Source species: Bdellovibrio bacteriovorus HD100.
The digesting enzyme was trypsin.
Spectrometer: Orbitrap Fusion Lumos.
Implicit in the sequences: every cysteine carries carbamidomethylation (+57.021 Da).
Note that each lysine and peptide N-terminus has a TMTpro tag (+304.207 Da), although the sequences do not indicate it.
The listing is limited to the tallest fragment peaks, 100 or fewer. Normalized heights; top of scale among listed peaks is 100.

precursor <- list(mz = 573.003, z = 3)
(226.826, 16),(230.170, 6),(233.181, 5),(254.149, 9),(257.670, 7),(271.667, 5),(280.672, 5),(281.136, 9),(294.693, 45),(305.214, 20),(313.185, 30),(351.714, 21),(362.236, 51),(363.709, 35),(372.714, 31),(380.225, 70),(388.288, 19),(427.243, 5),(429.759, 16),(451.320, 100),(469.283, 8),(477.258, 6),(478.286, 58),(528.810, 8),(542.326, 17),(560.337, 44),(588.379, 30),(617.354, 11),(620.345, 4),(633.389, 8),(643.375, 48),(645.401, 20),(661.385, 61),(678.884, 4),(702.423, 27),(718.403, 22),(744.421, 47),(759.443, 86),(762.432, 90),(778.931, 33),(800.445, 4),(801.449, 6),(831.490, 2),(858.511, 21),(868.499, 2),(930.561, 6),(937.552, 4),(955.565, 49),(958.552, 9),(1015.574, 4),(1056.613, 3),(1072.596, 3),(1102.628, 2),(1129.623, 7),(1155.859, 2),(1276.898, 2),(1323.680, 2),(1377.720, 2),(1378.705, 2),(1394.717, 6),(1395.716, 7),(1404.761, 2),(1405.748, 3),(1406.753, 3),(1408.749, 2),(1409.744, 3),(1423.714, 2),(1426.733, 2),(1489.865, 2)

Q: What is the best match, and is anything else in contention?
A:
- GPTTTPVGGGHK | near certain, 99%

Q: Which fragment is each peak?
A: 451.320 y1, 762.432 b5, 759.443 y5, 380.225 y5^2+, 661.385 b4, 478.286 y7^2+, 362.236 b1, 955.565 y7, 643.375 b4-H2O, 744.421 b5-H2O, 294.693 y2^2+, 560.337 b3, 588.379 y2, 702.423 y4, 351.714 y4^2+, 858.511 y6, 305.214 tag ion, 645.401 y3, 542.326 b3-H2O, 429.759 y6^2+, 958.552 b7, 254.149 int PVG, 528.810 y8^2+, 633.389 a4, 1129.623 b10, 930.561 a7, 1015.574 b8, 1072.596 b9, 1056.613 y8

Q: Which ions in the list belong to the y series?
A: y1, y2, y3, y4, y5, y6, y7 and y8.

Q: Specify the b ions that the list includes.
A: b1, b3, b4, b5, b7, b8, b9 and b10.